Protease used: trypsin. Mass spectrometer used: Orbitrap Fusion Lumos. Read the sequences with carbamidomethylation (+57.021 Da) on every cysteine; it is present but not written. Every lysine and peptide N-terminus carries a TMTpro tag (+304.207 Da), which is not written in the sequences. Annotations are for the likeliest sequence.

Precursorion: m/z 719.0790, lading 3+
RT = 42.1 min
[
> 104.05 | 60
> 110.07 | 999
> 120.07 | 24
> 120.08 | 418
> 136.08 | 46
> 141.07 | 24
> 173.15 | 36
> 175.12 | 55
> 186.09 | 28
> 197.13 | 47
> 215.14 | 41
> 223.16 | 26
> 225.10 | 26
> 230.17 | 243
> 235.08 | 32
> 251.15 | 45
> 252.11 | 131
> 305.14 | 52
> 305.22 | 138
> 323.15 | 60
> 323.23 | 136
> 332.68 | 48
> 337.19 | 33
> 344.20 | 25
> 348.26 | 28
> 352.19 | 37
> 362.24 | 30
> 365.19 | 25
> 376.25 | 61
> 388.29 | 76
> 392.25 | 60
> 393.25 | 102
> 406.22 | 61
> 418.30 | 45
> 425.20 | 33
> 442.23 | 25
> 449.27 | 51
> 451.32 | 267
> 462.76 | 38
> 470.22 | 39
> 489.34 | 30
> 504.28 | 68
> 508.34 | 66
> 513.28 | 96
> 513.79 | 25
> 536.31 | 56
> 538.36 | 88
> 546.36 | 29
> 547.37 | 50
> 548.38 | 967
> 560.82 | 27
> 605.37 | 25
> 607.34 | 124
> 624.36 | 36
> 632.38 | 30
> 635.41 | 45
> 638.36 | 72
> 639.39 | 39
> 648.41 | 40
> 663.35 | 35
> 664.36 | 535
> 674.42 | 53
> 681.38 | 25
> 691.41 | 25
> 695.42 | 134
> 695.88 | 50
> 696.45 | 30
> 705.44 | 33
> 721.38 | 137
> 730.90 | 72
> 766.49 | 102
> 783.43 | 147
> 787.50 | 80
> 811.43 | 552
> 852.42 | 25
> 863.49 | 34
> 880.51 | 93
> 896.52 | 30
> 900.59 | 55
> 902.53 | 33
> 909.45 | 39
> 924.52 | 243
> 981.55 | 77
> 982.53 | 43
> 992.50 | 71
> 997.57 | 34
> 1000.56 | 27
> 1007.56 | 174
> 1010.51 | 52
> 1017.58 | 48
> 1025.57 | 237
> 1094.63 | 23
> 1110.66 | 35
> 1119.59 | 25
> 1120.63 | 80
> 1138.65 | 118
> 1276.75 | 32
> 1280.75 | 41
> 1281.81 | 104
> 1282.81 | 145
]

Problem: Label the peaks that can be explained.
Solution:
m/z 451.32: y1 +K
m/z 548.38: y2 +P
m/z 766.49: y4 +AF
m/z 1017.58: y6 +HN
m/z 362.24: b1 +G
m/z 449.27: b2 +S
m/z 536.31: b3 +S
m/z 607.34: b4 +A
m/z 664.36: b5 +G
m/z 811.43: b6 +F
m/z 924.52: b7 +L
m/z 1025.57: b8 +T
m/z 1138.65: b9 +L
m/z 638.36: b10(2+) +H
m/z 730.90: b12(2+) +NA
m/z 863.49: y5-NH3
m/z 1000.56: y6-NH3
m/z 1007.56: b8-H2O
m/z 1120.63: b9-H2O
m/z 783.43: a6
m/z 896.52: a7
m/z 997.57: a8
m/z 1110.66: a9
m/z 186.09: int NA
m/z 197.13: int LT-H2O
m/z 215.14: int LT
m/z 223.16: int LH-CO
m/z 251.15: int LH
m/z 252.11: int HN
m/z 323.15: int HNA
m/z 365.19: int LHN
m/z 470.22: int HNAF
m/z 110.07: Imm-H
m/z 120.08: Imm-F
m/z 305.22: whole tag

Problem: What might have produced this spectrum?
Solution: GSSAGFLTLHNAFPK
Reliability: confident, 99%

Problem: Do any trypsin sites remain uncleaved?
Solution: None.